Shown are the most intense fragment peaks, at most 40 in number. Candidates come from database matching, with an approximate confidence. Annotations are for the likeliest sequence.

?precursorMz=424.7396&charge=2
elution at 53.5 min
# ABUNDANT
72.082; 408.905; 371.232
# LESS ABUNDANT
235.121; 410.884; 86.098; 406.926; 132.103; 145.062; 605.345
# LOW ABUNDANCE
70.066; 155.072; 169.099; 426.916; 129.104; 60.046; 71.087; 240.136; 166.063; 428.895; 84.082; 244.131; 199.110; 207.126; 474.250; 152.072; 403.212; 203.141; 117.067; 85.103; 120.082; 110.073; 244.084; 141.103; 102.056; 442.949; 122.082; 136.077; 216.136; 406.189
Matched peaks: a1+ (60.05), P immonium (70.07), V immonium (72.08), L/I immonium (86.10), H immonium (110.07), a2+ (117.07), y1+ (132.10), internal PA-CO (141.10), b2+ (145.06), internal PA (169.10), y2+ (203.14), internal PH-CO (207.13), a3+ (216.14), internal PH (235.12), internal PAA (240.14), b3+ (244.13), y4+ (371.23), internal PHPA (403.21), internal PHPAA (474.25), y6+ (605.35)
Interpretation: SGVPHPAAL
P(correct): 99%
PTMs: none
Molecular formula: C38H61N11O11
Precursor error: +11.1 ppm
Matched intensity: 62%
Protein: Regulatory factor X-associated protein (RFXAP, O00287)
Position in protein: 16-24

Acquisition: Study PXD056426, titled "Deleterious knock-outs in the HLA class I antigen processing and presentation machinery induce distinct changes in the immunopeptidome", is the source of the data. Material from Homo sapiens was analysed. Sample details: strain: HAP1; material: cultured cells; extract: HLA class I immunopeptides (W6/32 immunoprecipitation). Enzyme: none (no digestion step). Acquired on Q Exactive HF with HCD.